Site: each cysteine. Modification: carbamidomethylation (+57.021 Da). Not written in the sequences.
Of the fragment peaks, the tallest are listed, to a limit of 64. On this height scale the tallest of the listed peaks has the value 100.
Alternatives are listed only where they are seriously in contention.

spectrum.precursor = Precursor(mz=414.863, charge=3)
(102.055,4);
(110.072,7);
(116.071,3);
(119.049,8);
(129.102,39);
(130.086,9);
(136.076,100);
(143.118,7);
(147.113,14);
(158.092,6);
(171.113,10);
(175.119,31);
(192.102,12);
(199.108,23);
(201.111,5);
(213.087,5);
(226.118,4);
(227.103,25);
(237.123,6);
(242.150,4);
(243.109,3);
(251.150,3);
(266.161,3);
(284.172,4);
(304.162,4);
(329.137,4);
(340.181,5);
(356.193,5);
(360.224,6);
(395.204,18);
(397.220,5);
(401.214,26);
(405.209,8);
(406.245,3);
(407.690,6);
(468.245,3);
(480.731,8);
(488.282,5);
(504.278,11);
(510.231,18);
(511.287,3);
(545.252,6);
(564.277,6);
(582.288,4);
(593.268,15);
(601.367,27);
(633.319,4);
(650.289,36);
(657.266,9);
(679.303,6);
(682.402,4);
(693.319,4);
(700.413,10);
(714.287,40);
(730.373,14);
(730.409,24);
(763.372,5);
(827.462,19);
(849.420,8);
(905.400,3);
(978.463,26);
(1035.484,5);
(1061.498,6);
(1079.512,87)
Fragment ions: 136.076 is immonium Y, 1079.512 is y8, 175.119 is y1, 978.463 is y7, 401.214 is y3, 227.103 is PE internal, 199.108 is PE-CO internal, 849.420 is y6, 480.731 is y7-H2O++, 679.303 is b5, 158.092 is y1-NH3, 1061.498 is y8-H2O, 564.277 is y4, 237.123 is a2, 201.111 is y3++, 693.319 is y5, 304.162 is y2, 102.055 is immonium E
Peptide call: YTEREYPER (prob. 0.99)
Formula: C54H79N15O19
Calculated mass: 1241.5677 Da
Intensity explained: 45%
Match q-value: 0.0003
Protein's organism: Mus musculus

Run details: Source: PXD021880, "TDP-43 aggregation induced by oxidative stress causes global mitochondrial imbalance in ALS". The sample is from Mus musculus. Proteins were subjected to digestion with trypsin. The experiment used Q Exactive HF as its mass spectrometer. Processing: isotope clusters collapsed and converted to charge 1; other peaks left as measured.